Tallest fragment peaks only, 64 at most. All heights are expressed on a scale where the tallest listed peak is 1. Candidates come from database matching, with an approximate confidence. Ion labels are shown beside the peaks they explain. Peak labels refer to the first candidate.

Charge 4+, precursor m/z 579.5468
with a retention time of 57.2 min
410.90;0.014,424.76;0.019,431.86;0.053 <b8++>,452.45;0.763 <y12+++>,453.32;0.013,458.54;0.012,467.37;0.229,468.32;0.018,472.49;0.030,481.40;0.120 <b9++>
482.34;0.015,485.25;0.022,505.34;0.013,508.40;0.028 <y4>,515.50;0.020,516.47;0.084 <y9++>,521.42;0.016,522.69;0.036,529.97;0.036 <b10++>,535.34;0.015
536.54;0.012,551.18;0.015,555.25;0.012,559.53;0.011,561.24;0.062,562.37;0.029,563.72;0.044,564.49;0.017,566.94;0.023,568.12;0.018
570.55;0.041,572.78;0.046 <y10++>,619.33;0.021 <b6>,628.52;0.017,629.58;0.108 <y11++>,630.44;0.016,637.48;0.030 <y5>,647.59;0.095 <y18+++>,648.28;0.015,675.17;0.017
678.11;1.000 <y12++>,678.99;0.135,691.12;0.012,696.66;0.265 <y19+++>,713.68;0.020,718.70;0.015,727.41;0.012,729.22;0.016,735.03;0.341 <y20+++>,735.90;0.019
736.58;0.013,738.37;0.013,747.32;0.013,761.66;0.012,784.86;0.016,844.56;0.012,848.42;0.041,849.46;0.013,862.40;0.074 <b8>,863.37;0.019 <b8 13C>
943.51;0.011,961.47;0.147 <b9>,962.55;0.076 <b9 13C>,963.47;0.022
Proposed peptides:
1. IDM[Oxidation]GGEKDVPLISAHVESVFR: 0.99
Modifications: oxidation on M3; Precursor error: -2.0 ppm; Intensity explained: 73%; Bonds covered: 11 of 20; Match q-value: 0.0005; Neutral mass: 2314.158 Da; Order not fixed by the main ion series: G4-E6, K7-D8, S13-V16, S18-R21

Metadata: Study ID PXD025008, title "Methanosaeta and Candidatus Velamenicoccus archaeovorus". Differential ultracentrifugation (10 000 S and 100 S), protein extraction, SDS-PAGE with 10 slices per lane, in-gel trypsin digestion, C18 ZipTip cleanup, Easy-nLC II nano-HPLC with LTQ Orbitrap Velos MS/MS. Recorded for this sample: run type: fraction series; organism: Methanosaeta and Candidatus Velamenicoccus archaeovorus (enrichment culture); material: cells; medium: methanogenic medium with limonene as carbon source; fraction: gel slice 02. Proteins were subjected to digestion with trypsin. Instrument: LTQ Orbitrap Velos; fragmentation: CID. Fragments were measured at unit resolution, so match them within 0.5 m/z.